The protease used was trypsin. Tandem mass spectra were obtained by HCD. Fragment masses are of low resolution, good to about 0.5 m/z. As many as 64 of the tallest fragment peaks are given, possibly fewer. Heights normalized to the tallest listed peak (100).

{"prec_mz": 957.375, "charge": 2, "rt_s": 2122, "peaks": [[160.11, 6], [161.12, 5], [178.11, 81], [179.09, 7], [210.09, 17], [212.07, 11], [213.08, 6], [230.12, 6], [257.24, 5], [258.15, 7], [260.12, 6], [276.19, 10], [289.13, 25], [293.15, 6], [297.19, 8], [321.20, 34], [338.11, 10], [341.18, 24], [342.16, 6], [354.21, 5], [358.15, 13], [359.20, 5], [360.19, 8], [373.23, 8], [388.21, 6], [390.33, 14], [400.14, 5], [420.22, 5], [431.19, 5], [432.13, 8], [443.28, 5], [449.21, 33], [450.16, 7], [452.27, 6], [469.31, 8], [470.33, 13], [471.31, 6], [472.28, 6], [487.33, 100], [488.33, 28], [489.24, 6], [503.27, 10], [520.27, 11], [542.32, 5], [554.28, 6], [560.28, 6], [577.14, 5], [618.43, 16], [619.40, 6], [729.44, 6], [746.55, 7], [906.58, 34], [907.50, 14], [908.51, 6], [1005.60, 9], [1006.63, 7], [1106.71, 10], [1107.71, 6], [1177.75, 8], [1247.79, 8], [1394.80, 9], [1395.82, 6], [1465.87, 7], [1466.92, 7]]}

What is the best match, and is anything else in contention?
{"C(+57.02)C(+57.02)QAGC(+57.02)ATVC(+57.02)QMPNEK": "confident, 99%"}

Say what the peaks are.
[(276.19, "y2"), (293.15, "a2"), (321.20, "b2"), (373.23, "y3-NH3"), (390.33, "y3"), (431.19, "b3-H2O"), (432.13, "b3-NH3"), (449.21, "b3"), (450.16, "b3 isotope"), (469.31, "y4-H2O"), (470.33, "y4-NH3"), (487.33, "y4"), (488.33, "y4 isotope"), (503.27, "b4-NH3"), (520.27, "b4"), (560.28, "b5-NH3"), (618.43, "y5"), (619.40, "y5 isotope"), (729.44, "y6-NH3"), (746.55, "y6"), (906.58, "y7"), (907.50, "y7 isotope"), (1005.60, "y8"), (1006.63, "y8 isotope"), (1106.71, "y9"), (1107.71, "y9 isotope"), (1177.75, "y10"), (1394.80, "y12"), (1395.82, "y12 isotope"), (1465.87, "y13"), (1466.92, "y13 isotope")]

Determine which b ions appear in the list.
b2, b3 and b4.

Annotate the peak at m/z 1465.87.
Ion y13 is the peak at m/z 1465.87: the last 13 residues (AGCATVCQMPNEK), charge 1+.

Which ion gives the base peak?
m/z 487.33 is labelled y4, which refers to the last 4 residues (PNEK), charge 1+.

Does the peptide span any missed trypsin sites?
Missed sites: 0.